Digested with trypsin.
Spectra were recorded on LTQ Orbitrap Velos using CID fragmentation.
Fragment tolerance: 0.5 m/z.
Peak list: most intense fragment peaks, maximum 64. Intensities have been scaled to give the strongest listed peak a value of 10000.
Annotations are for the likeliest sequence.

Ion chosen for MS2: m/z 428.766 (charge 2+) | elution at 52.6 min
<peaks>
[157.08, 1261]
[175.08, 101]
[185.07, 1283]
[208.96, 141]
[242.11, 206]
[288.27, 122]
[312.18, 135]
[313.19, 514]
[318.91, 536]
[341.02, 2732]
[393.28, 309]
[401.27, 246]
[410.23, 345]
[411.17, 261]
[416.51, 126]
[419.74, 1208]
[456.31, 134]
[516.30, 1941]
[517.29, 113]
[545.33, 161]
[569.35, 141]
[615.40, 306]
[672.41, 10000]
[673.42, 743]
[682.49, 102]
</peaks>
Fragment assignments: 175.08 y1 +R, 401.27 y3 +LL, 516.30 y4 +D, 615.40 y5 +V, 672.41 y6 +G, 393.28 y7++ +I, 185.07 b2 +AI, 242.11 b3 +G, 341.02 b4 +V, 569.35 b6 +DL, 313.19 a4, 157.08 y1-H2O or a2, 419.74 prec-H2O++, 517.29 y4 isotope, 673.42 y6 isotope
Suggested sequence: AIGVDLLR
Probability: 0.99
Other candidates: none
Theoretical neutral mass: 855.5178 Da
Explained intensity: 91%
Bond coverage: 7 of 7
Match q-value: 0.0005
Neutral mass: 855.517 Da
Order not shown by the fragments: none